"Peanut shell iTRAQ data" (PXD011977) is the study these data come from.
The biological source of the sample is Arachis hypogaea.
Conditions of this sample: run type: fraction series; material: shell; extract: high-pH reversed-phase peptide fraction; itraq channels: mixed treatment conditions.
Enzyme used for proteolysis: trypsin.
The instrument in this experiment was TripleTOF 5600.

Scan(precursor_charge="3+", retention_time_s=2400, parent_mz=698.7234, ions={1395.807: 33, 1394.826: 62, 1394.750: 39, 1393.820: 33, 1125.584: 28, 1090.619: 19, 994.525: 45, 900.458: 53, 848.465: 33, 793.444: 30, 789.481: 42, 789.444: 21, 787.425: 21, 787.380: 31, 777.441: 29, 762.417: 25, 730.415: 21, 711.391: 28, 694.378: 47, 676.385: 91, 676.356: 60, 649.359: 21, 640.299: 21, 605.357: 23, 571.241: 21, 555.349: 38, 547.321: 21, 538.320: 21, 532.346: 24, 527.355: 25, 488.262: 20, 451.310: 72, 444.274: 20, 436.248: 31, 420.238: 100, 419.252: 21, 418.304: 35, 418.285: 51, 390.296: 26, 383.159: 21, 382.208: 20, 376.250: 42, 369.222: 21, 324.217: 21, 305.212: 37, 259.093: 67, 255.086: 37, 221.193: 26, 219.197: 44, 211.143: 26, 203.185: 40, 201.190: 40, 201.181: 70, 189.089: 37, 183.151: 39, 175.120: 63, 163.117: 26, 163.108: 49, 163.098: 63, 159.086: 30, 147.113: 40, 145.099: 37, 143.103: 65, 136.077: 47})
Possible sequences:
* (+304.21)-IEELPLTSNVSYGIVR [good, 90%]
Chemical formula: C87[13C]7H156N23[15N]O29 | Calculated monoisotopic mass: 2093.1675 Da | Precursor mass error: -9.1 ppm | Intensity explained: 19% | Backbone bonds with an ion: 7 of 15 | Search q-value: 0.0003 | Protein match: B30.2/SPRY domain-containing protein (Ahy_A03g015836, A0A445E1L0) | Location: 257-272 | Species: Arachis hypogaea | Measured neutral mass: 2093.148 Da | Order taken from the database: P5-T7, S8-N9, S11-V15
Matched peaks:
mz,ion
136.077,imm Y
175.120,y1
305.212,cleaved tag
390.296,a1
418.304,b1
676.385,b3
694.378,y6
789.481,b4
793.444,y7
994.525,y9